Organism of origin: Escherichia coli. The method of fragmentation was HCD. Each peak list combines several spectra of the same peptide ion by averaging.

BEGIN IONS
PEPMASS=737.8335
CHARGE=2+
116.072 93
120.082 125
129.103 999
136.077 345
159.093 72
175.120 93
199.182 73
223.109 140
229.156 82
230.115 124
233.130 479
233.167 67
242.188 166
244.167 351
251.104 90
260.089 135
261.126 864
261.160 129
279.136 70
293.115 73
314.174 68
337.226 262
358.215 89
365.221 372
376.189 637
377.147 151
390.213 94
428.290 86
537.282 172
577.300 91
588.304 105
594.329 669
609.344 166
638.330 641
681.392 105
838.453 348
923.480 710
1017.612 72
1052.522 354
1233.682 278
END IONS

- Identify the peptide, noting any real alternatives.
  GDSYEWVTFNTR - 99%

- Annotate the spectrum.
  923.480: y7, 638.330: y5, 1052.522: y8, 136.077: immonium Y, 537.282: y4, 260.089: b3, 120.082: immonium F, 390.213: y3, 175.120: y1, 159.093: immonium W